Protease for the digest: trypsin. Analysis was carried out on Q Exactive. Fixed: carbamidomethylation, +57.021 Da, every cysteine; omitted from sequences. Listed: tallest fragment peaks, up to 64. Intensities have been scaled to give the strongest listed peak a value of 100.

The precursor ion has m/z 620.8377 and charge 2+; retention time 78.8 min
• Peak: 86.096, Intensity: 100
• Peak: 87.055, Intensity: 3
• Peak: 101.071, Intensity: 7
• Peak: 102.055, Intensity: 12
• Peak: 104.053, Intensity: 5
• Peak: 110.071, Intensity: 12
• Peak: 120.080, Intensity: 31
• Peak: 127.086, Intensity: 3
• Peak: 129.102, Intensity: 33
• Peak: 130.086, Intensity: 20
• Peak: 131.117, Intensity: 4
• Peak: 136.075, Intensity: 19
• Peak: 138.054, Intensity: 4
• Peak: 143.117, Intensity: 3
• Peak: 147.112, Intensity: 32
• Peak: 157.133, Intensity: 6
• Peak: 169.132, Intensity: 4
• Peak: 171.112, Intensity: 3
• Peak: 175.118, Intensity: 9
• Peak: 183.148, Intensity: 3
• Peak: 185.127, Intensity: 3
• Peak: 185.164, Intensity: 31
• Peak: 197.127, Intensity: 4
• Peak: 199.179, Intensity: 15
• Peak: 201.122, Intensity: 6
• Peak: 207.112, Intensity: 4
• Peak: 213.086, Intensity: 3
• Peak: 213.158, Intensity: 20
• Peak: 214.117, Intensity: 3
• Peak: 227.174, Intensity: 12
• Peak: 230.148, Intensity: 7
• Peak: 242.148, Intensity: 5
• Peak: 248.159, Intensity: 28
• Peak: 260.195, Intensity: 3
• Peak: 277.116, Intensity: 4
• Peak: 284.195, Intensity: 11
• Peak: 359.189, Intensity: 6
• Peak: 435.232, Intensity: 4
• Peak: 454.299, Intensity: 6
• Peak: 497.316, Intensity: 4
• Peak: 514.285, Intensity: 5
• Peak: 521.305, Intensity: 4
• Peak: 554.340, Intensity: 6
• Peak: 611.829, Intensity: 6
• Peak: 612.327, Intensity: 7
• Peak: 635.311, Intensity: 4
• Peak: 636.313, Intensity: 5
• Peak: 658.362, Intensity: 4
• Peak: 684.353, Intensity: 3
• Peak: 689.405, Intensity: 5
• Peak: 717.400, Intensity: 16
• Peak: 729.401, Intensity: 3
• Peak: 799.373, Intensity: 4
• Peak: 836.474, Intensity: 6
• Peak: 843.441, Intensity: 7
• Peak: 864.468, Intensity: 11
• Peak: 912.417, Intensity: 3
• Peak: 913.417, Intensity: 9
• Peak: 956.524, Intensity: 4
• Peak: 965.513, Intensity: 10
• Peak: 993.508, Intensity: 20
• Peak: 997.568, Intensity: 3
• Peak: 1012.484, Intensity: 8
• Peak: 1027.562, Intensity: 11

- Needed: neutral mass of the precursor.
  In daltons, 1239.661, from (m/z − 1.00728) × 2.

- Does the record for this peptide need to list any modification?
  No, none.

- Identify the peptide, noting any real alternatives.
  RNIIGYFETK, 0.99

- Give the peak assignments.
  - 147.11: y1
- 248.16: y2
- 497.32: b4
- 554.34: b5
- 717.40: b6
- 864.47: b7
- 993.51: b8
- 129.10: y1-H2O
- 130.09: y1-NH3
- 230.15: y2-H2O
- 359.19: y3-H2O
- 689.41: a6
- 836.47: a7
- 965.51: a8
- 611.83: prec-H2O++
- 612.33: prec-NH3++
- 143.12: int. IG-CO
- 171.11: int. IG
- 199.18: int. II-CO
- 227.17: int. II
- 277.12: int. FE
- 86.10: imm L/I
- 87.06: imm N
- 102.06: imm E
- 120.08: imm F
- 136.08: imm Y
Looks chimeric with: IVALNAHNFLK [z=2] - b2 213.16, y2 260.20, b3 284.20, y4 521.31, y5 658.36, y6 729.40, y7 843.44, y8 956.52, y9 1027.56